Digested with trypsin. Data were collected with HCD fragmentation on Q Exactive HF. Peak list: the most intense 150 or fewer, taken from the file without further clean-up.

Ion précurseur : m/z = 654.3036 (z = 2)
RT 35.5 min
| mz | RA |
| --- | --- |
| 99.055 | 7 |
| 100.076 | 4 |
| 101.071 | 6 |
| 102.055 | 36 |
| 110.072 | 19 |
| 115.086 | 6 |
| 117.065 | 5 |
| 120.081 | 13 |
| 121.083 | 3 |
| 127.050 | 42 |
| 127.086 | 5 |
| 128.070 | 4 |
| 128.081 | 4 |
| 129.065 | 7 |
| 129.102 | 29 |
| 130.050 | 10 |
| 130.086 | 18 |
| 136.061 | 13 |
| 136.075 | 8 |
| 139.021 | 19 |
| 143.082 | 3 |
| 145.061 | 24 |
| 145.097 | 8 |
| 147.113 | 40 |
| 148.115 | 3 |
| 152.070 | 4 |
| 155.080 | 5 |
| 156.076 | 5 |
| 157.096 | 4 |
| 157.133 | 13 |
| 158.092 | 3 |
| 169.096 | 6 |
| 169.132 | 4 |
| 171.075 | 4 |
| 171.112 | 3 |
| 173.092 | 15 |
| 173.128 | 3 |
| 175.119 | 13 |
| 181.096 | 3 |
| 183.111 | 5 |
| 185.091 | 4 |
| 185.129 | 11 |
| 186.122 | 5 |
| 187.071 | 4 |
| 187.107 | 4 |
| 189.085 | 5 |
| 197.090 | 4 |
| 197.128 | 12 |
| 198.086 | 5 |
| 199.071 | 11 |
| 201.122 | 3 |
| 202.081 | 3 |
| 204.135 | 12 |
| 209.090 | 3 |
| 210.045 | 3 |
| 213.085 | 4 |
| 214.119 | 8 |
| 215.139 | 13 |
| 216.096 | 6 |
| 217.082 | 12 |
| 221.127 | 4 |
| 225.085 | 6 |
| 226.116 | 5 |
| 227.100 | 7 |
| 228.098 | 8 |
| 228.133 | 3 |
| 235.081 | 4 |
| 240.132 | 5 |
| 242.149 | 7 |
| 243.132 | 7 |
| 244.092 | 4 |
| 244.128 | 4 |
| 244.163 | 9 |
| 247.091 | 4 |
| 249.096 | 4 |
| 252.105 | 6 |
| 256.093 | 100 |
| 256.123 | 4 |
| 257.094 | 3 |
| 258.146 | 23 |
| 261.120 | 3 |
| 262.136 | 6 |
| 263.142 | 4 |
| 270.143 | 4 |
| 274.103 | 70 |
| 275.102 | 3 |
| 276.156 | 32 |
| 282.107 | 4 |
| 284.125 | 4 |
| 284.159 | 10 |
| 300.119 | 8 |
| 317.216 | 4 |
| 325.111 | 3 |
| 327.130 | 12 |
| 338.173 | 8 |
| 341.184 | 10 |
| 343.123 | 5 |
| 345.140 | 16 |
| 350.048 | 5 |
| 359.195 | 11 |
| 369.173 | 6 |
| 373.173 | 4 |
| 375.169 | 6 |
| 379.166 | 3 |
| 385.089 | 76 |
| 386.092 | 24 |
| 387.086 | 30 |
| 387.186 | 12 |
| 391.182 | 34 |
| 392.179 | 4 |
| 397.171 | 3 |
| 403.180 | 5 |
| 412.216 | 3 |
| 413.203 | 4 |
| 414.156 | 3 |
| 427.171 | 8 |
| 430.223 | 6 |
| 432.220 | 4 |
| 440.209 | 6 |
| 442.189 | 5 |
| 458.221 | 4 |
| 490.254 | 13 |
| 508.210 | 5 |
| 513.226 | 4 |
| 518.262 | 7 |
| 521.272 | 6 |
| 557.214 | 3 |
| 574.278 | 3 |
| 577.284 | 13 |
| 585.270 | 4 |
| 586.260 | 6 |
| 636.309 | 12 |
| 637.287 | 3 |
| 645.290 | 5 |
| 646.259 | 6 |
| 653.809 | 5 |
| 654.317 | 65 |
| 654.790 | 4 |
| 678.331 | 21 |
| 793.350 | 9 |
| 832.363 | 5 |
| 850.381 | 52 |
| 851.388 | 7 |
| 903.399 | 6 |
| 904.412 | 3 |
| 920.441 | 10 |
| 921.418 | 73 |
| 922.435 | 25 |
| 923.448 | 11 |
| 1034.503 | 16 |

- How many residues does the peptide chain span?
  The peptide is 13 residues long.

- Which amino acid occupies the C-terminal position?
  Lysine (K)

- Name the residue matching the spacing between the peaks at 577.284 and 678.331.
  It works out to 101.047, which fits threonine (T) (residue mass 101.048).

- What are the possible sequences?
  GSEIAGDTSVDEK [99%]

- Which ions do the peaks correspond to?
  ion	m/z
b3-H2O	256.093
y9	921.418
b3	274.103
y8	850.381
b2-H2O	127.050
y1	147.113
imm. E	102.055
y3	391.182
y2	276.156
y1-H2O	129.102
b2	145.061
y2-H2O	258.146
y6	678.331
y1-NH3	130.086
internal-AGDT	345.140
y10	1034.503
internal-EI-CO	215.139
y5	577.284
y4	490.254
internal-IA-CO	157.133
b4	387.186
internal-SE	217.082
internal-IA	185.129
internal-SE-H2O	199.071
a4	359.195
y7	793.350
internal-IAG	242.149
y8 13C	851.388
internal-EI	243.132
internal-AG	129.065
internal-AG-CO	101.071
b4-H2O	369.173
internal-SV-H2O	169.096
y9-H2O	903.399
parent-H2O(2+)	645.290
a2	117.065
y8-H2O	832.363
internal-TS	189.085
internal-DTSV	403.180
b5	458.221
internal-SV	187.107
y3-H2O	373.173
internal-AGD	244.092
internal-TS-H2O	171.075
b3-H2O 13C	257.094
y1 13C	148.115

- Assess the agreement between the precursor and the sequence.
  The m/z calculates to 654.3017, so the error is +2.9 ppm.